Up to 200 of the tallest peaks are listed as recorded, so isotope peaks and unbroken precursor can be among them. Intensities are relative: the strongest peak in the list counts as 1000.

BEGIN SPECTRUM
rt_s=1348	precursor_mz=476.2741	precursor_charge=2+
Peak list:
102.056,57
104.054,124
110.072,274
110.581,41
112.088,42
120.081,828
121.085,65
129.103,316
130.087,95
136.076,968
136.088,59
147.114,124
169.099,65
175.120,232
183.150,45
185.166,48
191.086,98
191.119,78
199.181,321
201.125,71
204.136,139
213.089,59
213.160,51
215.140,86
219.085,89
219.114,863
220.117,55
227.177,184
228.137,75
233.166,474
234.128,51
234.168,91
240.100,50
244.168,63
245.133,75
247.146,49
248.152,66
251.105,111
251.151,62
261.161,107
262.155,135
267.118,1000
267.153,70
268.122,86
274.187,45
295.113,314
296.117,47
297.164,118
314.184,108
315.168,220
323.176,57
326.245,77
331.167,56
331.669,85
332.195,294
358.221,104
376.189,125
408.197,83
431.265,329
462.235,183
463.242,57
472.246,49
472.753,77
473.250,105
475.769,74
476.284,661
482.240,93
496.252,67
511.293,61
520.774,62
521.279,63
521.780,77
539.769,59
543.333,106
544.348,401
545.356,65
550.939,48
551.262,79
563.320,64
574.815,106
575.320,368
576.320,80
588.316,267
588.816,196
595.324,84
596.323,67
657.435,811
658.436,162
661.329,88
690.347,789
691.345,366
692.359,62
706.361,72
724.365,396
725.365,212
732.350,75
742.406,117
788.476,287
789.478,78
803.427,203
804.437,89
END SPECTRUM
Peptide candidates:
1. YMLLVQGK 99%
Molecular formula: C44H74N10O11S
Precursor mass error: +8.1 ppm
Bonds covered: 7 of 7
Protein match: DNA topoisomerase 3 (topB, A0A8S0VX17)
Residues: 615-622
Protein's organism: Acididesulfobacillus acetoxydans
Fragment annotation: y1 (147.114), y2 (204.136), y3 (332.195), y4 (431.265), y5 (544.348), y6 (657.435), y7 (788.476), b2 (295.113), b3 (408.197), b4 (521.279), y1-H2O (129.103), y1-NH3 (130.087), y3-H2O (314.184), y3-NH3 (315.168), a2 (267.118), int. LLV (326.245), int. MLL (358.221), immonium M (104.054), immonium Y (136.076), a2 13C (268.122), b2 13C (296.117), y5 13C (545.356), y6 13C (658.436), y7 13C (789.478)
Likely also present: FLDLAESR (2+), giving y1 (175.120), b2 (261.161), y2 (262.155), b3 (376.189), y4 (462.235), y5 (575.320), y6 (690.347), y7 (803.427)

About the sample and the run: The analysed material came from Acididesulfobacillus acetoxydans. Sample conditions: strain: DSM 29876; material: cells; medium: anoxic basal medium with glycerol and yeast extract; time: mid-exponential phase; treatment: nitrate as electron acceptor (20 mM nitrate). The proteins underwent trypsin digestion. The spectra come from Orbitrap Exploris 480, and fragmentation was by HCD.